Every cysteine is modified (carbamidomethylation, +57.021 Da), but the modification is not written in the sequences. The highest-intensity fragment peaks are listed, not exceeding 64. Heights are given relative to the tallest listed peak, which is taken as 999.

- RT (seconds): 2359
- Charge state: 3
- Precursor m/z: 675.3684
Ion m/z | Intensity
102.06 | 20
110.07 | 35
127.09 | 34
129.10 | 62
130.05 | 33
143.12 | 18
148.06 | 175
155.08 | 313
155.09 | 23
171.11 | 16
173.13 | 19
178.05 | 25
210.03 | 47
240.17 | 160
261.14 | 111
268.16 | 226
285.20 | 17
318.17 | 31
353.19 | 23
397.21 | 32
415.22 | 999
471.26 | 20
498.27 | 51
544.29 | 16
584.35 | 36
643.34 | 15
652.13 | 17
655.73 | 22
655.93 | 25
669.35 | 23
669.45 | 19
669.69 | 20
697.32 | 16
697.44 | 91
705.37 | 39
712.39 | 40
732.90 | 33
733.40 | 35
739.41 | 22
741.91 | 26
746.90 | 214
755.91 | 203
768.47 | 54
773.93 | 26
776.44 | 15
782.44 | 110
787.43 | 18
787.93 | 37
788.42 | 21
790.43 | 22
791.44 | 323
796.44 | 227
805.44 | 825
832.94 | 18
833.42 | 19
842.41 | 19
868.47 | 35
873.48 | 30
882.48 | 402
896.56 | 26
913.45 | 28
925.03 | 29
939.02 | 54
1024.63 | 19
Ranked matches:
  KRGEIIAKQGGGGGGGSVPGIE (firm)
PTMs: none | Molecular formula: C85H146N28O29 | Calculated monoisotopic mass: 2023.0811 Da | Precursor error: +1.1 ppm | Bonds covered: 13 of 21 | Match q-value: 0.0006 | From protein: Heterogeneous nuclear ribonucleoprotein M (HNRNPM, P52272) | Position in protein: 381-402 | Protein's organism: Homo sapiens | Specificity: one end was not made by the enzyme | Residues whose order the peaks leave open: K1-R2, G3-E4
Assignments:
imm. E	102.06
int(PG-CO)	127.09
y1-H2O	130.05
int(GI-CO)	143.12
y1	148.06
int(PG)	155.08
int(GI)	171.11
y2	261.14
int(PGI)	268.16
b2	285.20
y3	318.17
y4-H2O	397.21
y4	415.22
b4	471.26
b5	584.35
precursor-NH3+++	669.69
b6	697.44
b16++	712.39
b17-H2O++	746.90
b17++	755.91
b7	768.47
b18-H2O++	796.44
b18++	805.44
y19-H2O++	832.94
y19-NH3++	833.42
b20-H2O++	873.48
b20++	882.48
b8	896.56
b21++	939.02
b9	1024.63

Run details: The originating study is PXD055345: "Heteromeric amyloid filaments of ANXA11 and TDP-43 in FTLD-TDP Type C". Origin (species): Homo sapiens. The sample: material: prefrontal cortex, sarkosyl-insoluble filament extract; clinical group: FTLD-TDP type C; extract: sarkosyl-insoluble, chymotrypsin digest; fraction: 4. Protease for the digest: chymotrypsin. The fragmentation method was HCD, and the measurements were made on Q Exactive Plus.